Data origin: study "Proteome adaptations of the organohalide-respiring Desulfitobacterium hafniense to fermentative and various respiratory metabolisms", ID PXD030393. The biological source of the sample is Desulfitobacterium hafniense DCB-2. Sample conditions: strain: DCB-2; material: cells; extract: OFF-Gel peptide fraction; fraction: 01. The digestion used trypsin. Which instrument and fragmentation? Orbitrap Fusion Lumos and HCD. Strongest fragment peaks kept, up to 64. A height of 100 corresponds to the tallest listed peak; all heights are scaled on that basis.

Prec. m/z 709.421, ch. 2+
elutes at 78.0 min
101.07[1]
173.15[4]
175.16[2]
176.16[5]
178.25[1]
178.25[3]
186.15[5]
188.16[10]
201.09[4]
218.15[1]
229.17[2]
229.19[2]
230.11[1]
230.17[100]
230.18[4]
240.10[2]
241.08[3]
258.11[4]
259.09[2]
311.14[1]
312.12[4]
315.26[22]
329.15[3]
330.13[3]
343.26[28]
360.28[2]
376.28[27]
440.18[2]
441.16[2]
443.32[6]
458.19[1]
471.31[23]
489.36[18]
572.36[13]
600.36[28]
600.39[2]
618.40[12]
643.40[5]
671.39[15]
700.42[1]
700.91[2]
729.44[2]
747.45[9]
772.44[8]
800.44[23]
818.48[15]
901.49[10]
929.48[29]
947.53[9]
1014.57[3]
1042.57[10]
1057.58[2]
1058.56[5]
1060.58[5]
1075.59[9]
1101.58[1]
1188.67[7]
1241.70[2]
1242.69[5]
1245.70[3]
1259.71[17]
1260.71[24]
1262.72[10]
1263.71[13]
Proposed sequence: (tmt)-LQEAEELK(tmt)
Est. probability: 0.99
Runners-up: none close
PTMs: a TMT 6/10/11-plex tag on the N-terminus and a TMT 6/10/11-plex tag on K8; Matched intensity: 78%; Cleavages seen: 7 of 7; Taxon: Desulfitobacterium hafniense; Measured neutral mass: 1416.827 Da; Order not shown by the fragments: none
Peak assignments:
101.07 → immonium Q
201.09 → internal EA
230.11 → internal QE-CO
230.17 → whole tag
240.10 → internal QE-H2O
241.08 → internal EE-H2O
258.11 → internal QE
259.09 → internal EE
311.14 → internal QEA-H2O
312.12 → internal EAE-H2O
315.26 → a1
329.15 → internal QEA
330.13 → internal EAE
343.26 → b1
376.28 → y1
443.32 → a2
458.19 → internal QEAE
471.31 → b2
489.36 → y2
572.36 → a3
600.36 → b3
600.39 → y3-H2O
618.40 → y3
643.40 → a4
671.39 → b4
700.42 → p-H2O(2+)
700.91 → p-NH3(2+)
729.44 → y4-H2O
747.45 → y4
772.44 → a5
800.44 → b5
818.48 → y5
901.49 → a6
929.48 → b6
947.53 → y6
1014.57 → a7
1042.57 → b7
1057.58 → y7-H2O
1058.56 → y7-NH3
1075.59 → y7